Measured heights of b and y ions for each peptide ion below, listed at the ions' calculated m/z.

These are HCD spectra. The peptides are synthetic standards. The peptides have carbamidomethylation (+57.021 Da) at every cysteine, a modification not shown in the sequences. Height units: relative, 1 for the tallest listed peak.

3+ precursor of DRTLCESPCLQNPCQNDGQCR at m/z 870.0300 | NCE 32
175.119 0.130 (y1); 335.150 0.100 (y2);
463.208 0.060 (y3); 486.267 0.070 (b4);
520.230 0.500 (y4); 560.232 0.070 (b9(2+));
567.724 0.350 (y9(2+)); 624.746 0.060 (y10(2+));
635.257 0.180 (y5); 646.298 0.050 (b5);
749.299 0.240 (y6); 775.340 0.260 (b6);
862.372 0.710 (b7); 877.358 0.260 (y7);
1037.389 0.110 (y8); 1119.456 0.260 (b9);
1134.442 1.000 (y9); 1232.540 0.180 (b10);
1248.484 0.270 (y10); 1360.598 0.210 (b11);
1376.543 0.070 (y11); 1474.641 0.200 (b12)

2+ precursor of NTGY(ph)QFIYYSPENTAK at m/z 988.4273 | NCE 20
516.149 0.070 (b4); 644.208 0.100 (b5);
659.336 0.260 (y6); 746.368 0.430 (y7);
791.276 0.130 (b6); 880.882 0.060 (y14(2+));
904.360 0.490 (b7); 909.431 0.310 (y8);
931.406 0.090 (y15(2+)); 1067.423 0.180 (b8);
1072.495 1.000 (y9); 1185.579 0.170 (y10);
1230.487 0.220 (b9); 1317.519 0.090 (b10);
1332.647 0.120 (y11); 1460.706 0.060 (y12)

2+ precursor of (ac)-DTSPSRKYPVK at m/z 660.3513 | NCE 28
147.113 0.390 (y1); 246.181 0.060 (y2);
259.092 0.120 (b2); 343.234 0.600 (y3);
346.124 0.030 (b3); 487.793 0.190 (y8(2+));
489.238 0.070 (b8(2+)); 506.297 0.100 (y4);
531.309 0.080 (y9(2+)); 537.764 0.160 (b9(2+));
581.833 1.000 (y10(2+)); 587.299 0.220 (b10(2+));
686.310 0.050 (b6); 814.405 0.150 (b7);
974.578 0.230 (y8); 977.469 0.530 (b8);
1061.610 0.060 (y9); 1173.590 0.150 (b10)

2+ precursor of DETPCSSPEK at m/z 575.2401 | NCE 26
147.113 0.020 (y1); 245.077 0.610 (b2);
346.124 0.370 (b3); 373.208 0.060 (y3);
402.681 0.680 (y7(2+)); 453.205 0.460 (y8(2+));
460.240 0.040 (y4); 547.272 0.050 (y5);
707.303 0.040 (y6); 777.272 0.010 (b7);
804.356 1.000 (y7); 905.403 0.250 (y8)

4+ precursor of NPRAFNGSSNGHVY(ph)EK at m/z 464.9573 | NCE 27
147.113 0.170 (y1); 212.103 0.030 (b2);
293.658 0.090 (b5(2+)); 338.474 0.060 (y8(3+));
350.680 0.070 (b6(2+)); 367.485 0.060 (y9(3+));
368.204 0.050 (b3); 378.160 0.090 (y5(2+));
379.191 0.050 (b7(2+)); 406.671 0.180 (y6(2+));
439.241 0.240 (b4); 463.692 0.280 (y7(2+));
507.208 0.840 (y8(2+)); 519.185 0.260 (y3);
549.242 0.120 (y14(3+)); 550.724 0.430 (y9(2+));
579.235 1.000 (y10(2+)); 581.593 0.920 (y15(3+));
586.310 0.320 (b5); 618.253 0.320 (y4);
636.256 0.300 (y11(2+)); 700.353 0.080 (b6);
755.312 0.090 (y5); 812.334 0.110 (y6);
926.377 0.060 (y7); 1013.409 0.050 (y8)

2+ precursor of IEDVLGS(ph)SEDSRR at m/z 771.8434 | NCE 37
175.119 0.460 (y1); 243.134 0.390 (b2);
358.161 1.000 (b3); 457.229 0.190 (b4)

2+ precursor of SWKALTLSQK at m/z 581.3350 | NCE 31
147.113 0.340 (y1); 274.119 0.360 (b2);
275.171 0.080 (y2); 344.195 0.020 (b6(2+));
362.203 0.220 (y3); 402.214 0.030 (b3);
444.779 0.390 (y8(2+)); 473.251 0.200 (b4);
475.287 0.120 (y4); 537.819 0.100 (y9(2+));
576.335 0.250 (y5); 586.335 0.080 (b5);
687.382 0.060 (b6); 689.419 0.320 (y6);
760.456 1.000 (y7); 887.499 0.030 (b8);
888.551 0.740 (y8)

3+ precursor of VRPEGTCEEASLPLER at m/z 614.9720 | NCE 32
175.119 0.120 (y1); 256.177 0.150 (b2);
257.653 0.180 (y4(2+)); 304.162 0.030 (y2);
314.195 0.030 (y5(2+)); 320.674 0.020 (b6(2+));
400.690 0.030 (b7(2+)); 417.246 0.040 (y3);
465.211 0.100 (b8(2+)); 482.272 0.050 (b4);
514.298 1.000 (y4); 529.732 0.170 (b9(2+));
539.294 0.050 (b5); 565.251 0.070 (b10(2+));
608.767 0.040 (b11(2+)); 627.382 0.160 (y5);
640.341 0.170 (b6); 665.309 0.010 (b12(2+));
714.414 0.520 (y6); 785.452 0.360 (y7);
794.370 0.010 (y14(2+)); 800.372 0.140 (b7);
834.898 0.020 (b15(2+)); 914.494 0.150 (y8);
929.415 0.210 (b8); 1043.537 0.090 (y9);
1058.457 0.120 (b9); 1129.494 0.030 (b10);
1216.526 0.050 (b11); 1329.610 0.020 (b12)